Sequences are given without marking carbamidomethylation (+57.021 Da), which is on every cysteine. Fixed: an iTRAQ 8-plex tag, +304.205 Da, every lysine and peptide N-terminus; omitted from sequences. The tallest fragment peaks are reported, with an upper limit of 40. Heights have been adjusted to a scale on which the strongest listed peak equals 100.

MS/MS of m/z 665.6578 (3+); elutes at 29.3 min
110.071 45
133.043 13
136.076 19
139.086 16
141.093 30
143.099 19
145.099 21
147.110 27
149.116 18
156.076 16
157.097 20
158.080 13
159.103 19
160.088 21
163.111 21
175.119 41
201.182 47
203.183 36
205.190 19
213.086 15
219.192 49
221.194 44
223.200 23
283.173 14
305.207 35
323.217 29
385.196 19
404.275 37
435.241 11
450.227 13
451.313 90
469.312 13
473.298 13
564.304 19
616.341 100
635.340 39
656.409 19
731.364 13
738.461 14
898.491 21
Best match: VCAPDCTGVDPGTSVR
ID confidence: 85%
Could also be: another sequence or form (prob. 15%)
Mods: only the fixed ones; Molecular formula: C74[13C]7H135N24[15N]O29S2; Calculated mass: 1993.9504 Da; Intensity explained: 24%; From protein: Peritrophin-44-like protein (C7M84_008577, A0A3R7P1R8); Location: 22-37; Organism: Penaeus vannamei
Identified fragments: 175.119 is y1 | 616.341 is y6 | 731.364 is y7 | 404.275 is b1 | 564.304 is b2 | 635.340 is b3 | 133.043 is Imm-C(cam)

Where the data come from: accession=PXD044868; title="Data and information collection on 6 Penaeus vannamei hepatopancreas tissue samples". Derived from Penaeus vannamei. Recorded for this sample: material: hepatopancreas; treatment: white spot syndrome virus infection; time: 12 h post infection. Proteins were digested with trypsin. The data come from Q Exactive HF.